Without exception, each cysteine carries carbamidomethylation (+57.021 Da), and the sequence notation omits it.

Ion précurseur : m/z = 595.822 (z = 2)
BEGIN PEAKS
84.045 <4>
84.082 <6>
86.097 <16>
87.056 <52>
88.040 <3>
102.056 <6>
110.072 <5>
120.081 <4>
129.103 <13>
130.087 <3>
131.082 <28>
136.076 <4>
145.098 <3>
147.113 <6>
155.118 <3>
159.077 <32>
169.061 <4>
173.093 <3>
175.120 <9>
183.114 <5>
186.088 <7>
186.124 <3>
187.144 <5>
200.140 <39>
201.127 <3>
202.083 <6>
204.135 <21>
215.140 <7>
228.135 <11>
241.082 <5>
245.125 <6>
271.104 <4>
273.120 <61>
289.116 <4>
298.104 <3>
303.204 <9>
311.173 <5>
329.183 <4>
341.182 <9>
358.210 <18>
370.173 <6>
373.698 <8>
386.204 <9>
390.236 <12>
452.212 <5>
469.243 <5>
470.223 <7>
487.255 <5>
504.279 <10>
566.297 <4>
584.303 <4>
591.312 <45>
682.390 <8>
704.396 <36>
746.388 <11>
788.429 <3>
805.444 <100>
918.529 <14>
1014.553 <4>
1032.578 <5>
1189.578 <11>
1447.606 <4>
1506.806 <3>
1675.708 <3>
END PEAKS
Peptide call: SANITISNSVGK
Confidence: 99%
Modifications: none
Molecular formula: C49H87N15O19
Intensity explained: 81%
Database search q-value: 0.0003
From protein: non-chaperonin molecular chaperone ATPase (SMACR_04972, A0A8S8ZGD3)
Precursor neutral mass: 1189.629 Da
Ion assignments: immonium K-NH3 at 84.082, immonium L/I at 86.097, immonium N at 87.056, y1-H2O at 129.103, y1-NH3 at 130.087, a2 at 131.082, y1 at 147.113, b2 at 159.077, int AN at 186.088, y2-H2O at 186.124, int IT-CO at 187.144, int NI-CO at 200.140, int SN at 202.083, y2 at 204.135, int IT at 215.140, int NI at 228.135, a3 at 245.125, int SNS-H2O at 271.104, b3 at 273.120, int SNS at 289.116, y3 at 303.204, int NIT-H2O at 311.173, int NIT at 329.183, a4 at 358.210, b4 at 386.204, y4 at 390.236, b5-H2O at 469.243, b5-NH3 at 470.223, b5 at 487.255, y5 at 504.279, y6 at 591.312, y7 at 704.396, y8 at 805.444, y9 at 918.529, y10-H2O at 1014.553, y10 at 1032.578

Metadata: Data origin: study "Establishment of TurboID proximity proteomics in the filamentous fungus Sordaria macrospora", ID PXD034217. Sample organism: Sordaria macrospora. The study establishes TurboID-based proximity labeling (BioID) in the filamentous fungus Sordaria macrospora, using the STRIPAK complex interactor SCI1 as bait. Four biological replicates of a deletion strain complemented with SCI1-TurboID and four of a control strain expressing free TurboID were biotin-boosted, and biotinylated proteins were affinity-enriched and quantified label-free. Protease used: trypsin. What were the spectra measured on? Q Exactive HF. Processing: isotope clusters collapsed and converted to charge 1; other peaks left as measured.